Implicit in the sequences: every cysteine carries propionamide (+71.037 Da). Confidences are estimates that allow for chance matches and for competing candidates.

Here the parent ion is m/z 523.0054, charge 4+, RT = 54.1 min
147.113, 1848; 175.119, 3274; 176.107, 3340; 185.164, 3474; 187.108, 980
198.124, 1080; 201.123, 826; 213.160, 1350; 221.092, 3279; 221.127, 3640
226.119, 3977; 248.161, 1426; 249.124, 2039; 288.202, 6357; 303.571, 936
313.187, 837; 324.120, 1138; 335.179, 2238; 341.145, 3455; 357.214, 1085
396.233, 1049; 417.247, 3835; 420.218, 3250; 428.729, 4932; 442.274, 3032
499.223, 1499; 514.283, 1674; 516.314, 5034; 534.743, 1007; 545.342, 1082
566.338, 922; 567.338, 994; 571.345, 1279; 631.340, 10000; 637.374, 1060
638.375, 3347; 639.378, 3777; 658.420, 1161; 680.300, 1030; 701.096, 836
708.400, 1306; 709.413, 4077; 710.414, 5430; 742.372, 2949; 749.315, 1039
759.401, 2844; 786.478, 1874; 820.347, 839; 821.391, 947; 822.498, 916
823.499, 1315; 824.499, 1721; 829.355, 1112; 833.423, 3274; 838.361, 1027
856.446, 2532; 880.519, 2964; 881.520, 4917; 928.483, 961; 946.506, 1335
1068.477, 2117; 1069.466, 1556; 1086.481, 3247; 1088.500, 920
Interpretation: FTAENHEVSAFPQDVEIR
Certainty: 99%
Close rivals: nothing close
Precursor mass error: +0.6 ppm
Share of listed intensity explained: 48%
Bonds covered: 10 of 17
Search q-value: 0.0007
Source protein: Xylulose kinase (XYLB, Q3SYZ6)
Taxon: Bos taurus
Peak assignments: 175.119 = y1; 187.108 = internal VS; 198.124 = internal PQ-CO; 221.127 = a2; 226.119 = internal PQ; 249.124 = b2; 288.202 = y2; 341.145 = internal PQD; 417.247 = y3; 420.218 = y7-NH3(2+); 428.729 = y7(2+); 499.223 = b9-H2O(2+); 516.314 = y4; 534.743 = b10-H2O(2+); 631.340 = y5; 742.372 = y6-NH3; 759.401 = y6; 829.355 = b7; 856.446 = y7; 1068.477 = b10-H2O; 1069.466 = b10-NH3; 1086.481 = b10

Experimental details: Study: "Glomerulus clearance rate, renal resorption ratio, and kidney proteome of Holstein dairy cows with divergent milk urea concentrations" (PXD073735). The material is from Bos taurus. The peptides come from proteins digested with trypsin. Mass spectrometer used: Q Exactive HF.